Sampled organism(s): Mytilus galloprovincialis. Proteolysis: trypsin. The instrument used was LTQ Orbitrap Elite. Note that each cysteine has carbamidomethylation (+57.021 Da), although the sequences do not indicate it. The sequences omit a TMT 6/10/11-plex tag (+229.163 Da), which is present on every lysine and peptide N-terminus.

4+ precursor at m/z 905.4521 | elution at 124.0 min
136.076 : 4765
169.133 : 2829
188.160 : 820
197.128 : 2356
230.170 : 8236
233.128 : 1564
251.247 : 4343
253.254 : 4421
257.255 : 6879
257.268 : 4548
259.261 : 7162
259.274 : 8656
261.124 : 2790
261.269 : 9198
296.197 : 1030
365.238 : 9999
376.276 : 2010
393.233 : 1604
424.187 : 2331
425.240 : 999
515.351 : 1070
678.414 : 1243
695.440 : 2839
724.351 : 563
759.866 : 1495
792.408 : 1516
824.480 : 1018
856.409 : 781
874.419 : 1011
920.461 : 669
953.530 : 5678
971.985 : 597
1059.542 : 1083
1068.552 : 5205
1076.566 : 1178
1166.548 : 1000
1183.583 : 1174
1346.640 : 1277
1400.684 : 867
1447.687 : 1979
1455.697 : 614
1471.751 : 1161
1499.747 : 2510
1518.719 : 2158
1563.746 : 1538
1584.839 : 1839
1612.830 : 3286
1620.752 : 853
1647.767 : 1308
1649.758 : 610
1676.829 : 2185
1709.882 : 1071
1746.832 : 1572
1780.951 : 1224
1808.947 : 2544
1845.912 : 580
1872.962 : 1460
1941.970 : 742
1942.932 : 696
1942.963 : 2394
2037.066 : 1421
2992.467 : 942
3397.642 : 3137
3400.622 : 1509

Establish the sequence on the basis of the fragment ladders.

With m/z 905.4521 and charge 4+, the precursor has a neutral mass of 3617.779 Da.

The y ladder begins at 19.018 (water plus a proton) and is read from the C-terminus:
y1 376.276: +357.258 = K(+229.16)
y3 695.440: +319.164 = perhaps R + Y (order unknown)
y4 824.480: +129.040 = E
y5 953.530: +129.050 = E
y6 1068.552: +115.022 = D
y7 1183.583: +115.031 = D
y8 1346.640: +163.057 = Y
y9 1447.687: +101.047 = T
y10 1518.719: +71.032 = A
y11 1647.767: +129.048 = E
y12 1746.832: +99.065 = V
y13 1845.912: +99.080 = V
y14 1942.963: +97.051 = P
The last y ion falls 1675.82 short of MH+, which corresponds to a stretch that the mass alone does not identify

Beginning at a proton (1.007), read the b ions from the N-terminus:
b1 393.233: +392.226 = Y with the terminal +229.16
b 856.409: +463.176 = a stretch that the mass alone does not identify
b 1400.684: +544.275 = a stretch that the mass alone does not identify
b 1563.746: +163.062 = Y
b 1676.829: +113.083 = L/I
b 1872.962: +196.133 = perhaps P + V (order unknown)

That gives Y[463.176 Da][544.275 Da]YLPVVEATYDDEE[319.164 Da]K; these steps do not settle the rest. Any L could be I.

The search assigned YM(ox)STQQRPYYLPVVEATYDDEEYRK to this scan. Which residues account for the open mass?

463.176: M(ox)STQ, 463.174 by calculation
544.275: QRPY, 544.276 by calculation
319.164: YR, 319.164 by calculation
Its calculated mass is 3617.775 Da, and the precursor gives 3617.779.

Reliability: 99%
What each peak is: 376.276 [y1]; 695.440 [y3]; 824.480 [y4]; 953.530 [y5]; 1068.552 [y6]; 1183.583 [y7]; 1346.640 [y8]; 1447.687 [y9]; 724.351 [y9^2]; 1518.719 [y10]; 759.866 [y10^2]; 1647.767 [y11]; 1746.832 [y12]; 1845.912 [y13]; 1942.963 [y14]; 971.985 [y14^2]; 2992.467 [y22]; 393.233 [b1]; 856.409 [b5]; 1400.684 [b9]; 1563.746 [b10]; 1676.829 [b11]; 1872.962 [b13]; 515.351 [y2-NH3]; 678.414 [y3-NH3]; 1166.548 [y7-NH3]; 792.408 [b5-CH4SO]; 920.461 [b6-CH4SO]; 1076.566 [b7-CH4SO]; 1499.747 [b10-CH4SO]; 1612.830 [b11-CH4SO]; 1709.882 [b12-CH4SO]; 1808.947 [b13-CH4SO]; 2037.066 [b15-CH4SO]; 365.238 [a1]; 296.197 [int PVV]; 424.187 [int PYY]; 425.240 [int PVVE]; 136.076 [imm. Y]; 230.170 [intact tag]